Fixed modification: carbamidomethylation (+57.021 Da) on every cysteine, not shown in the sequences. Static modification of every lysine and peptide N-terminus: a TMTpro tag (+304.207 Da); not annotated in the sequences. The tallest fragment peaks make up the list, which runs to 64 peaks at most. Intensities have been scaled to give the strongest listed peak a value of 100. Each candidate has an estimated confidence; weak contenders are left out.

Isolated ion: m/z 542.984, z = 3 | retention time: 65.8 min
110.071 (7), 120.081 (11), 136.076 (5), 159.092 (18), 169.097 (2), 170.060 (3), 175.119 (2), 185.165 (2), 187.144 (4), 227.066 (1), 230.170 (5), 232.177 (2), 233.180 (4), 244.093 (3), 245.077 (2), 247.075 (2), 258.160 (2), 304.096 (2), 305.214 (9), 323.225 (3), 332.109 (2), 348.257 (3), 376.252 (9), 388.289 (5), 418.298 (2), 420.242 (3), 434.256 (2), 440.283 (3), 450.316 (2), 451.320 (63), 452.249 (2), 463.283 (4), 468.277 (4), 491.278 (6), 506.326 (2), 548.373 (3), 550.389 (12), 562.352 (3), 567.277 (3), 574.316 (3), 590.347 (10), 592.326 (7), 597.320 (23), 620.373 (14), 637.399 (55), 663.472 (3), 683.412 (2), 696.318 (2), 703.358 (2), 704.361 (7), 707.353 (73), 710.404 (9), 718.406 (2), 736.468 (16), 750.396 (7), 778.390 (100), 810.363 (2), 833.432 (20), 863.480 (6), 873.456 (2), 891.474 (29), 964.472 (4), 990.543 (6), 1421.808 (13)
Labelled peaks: 451.32 -> y1; 550.39 -> y2; 663.47 -> y3; 434.26 -> b1; 491.28 -> b2; 590.35 -> b3; 718.41 -> b4; 833.43 -> b5; 964.47 -> b6; 463.28 -> a2; 562.35 -> a3; 305.21 -> intact tag
Putative peptide: EGVQDMLVK (99%)
Monoisotopic mass: 1625.9308 Da
Share of listed intensity explained: 22%
Bond coverage: 8 of 8
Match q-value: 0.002
Protein match: Small G protein signaling modulator 3 (Sgsm3, Q6P6R7)
Residues: 731-739
Observed mass: 1625.930 Da

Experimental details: Material from Rattus norvegicus was analysed. Conditions of this sample: material: hippocampus; time: aged (70 weeks old at start); tmt mix: ethanol gavage and water gavage rats; fraction: 1. The digestion used trypsin. Run on Q Exactive HF.